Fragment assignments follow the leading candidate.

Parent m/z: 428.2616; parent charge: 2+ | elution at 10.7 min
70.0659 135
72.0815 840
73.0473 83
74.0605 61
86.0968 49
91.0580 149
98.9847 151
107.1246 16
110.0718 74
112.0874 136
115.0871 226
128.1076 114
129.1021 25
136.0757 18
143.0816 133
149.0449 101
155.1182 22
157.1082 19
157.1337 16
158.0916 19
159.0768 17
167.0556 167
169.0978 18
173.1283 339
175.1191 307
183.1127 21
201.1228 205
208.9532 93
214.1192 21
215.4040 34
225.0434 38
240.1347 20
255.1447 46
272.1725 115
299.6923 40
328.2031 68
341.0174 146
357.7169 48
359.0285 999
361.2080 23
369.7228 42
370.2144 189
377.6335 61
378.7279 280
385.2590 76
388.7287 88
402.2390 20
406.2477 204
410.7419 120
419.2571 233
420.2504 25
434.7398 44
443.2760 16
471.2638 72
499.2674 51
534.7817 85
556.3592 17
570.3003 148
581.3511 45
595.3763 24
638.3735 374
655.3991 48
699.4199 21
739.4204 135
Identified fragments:
175.1191 → y(1) +R
272.1725 → y(2) +P
385.2590 → y(3) +I
299.6923 → y(5) 2+ +GR
655.3991 → y(6) +G
328.2031 → y(6) 2+
378.7279 → y(7) 2+ +T
201.1228 → b(2) +VT
471.2638 → b(5) +GGR
157.1082 → y(1)-H2O
158.0916 → y(1)-NH3
255.1447 → y(2)-NH3
581.3511 → y(5)-NH3
638.3735 → y(6)-NH3
739.4204 → y(7)-NH3
369.7228 → y(7)-H2O 2+
370.2144 → y(7)-NH3 2+
183.1127 → b(2)-H2O
240.1347 → b(3)-H2O
173.1283 → a(2)
419.2571 → precursor-H2O 2+
159.0768 → int TG
70.0659 → immonium P
72.0815 → immonium V
74.0605 → immonium T
86.0968 → immonium L/I
112.0874 → immonium R-NH3
ID: VTGGRIPR
How sure: very high, 99%
Theoretical neutral mass: 854.5086 Da; Precursor error: +0.0 ppm; Explained intensity: 52%; Bonds covered: 6 of 7; From protein: Elongation factor G (fusA, Q0RRS4); Stretches of unproven order: G4-R5

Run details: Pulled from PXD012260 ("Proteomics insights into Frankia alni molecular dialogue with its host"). Species: Frankia alni ACN14a. Protease for the digest: trypsin. Measured on Q Exactive.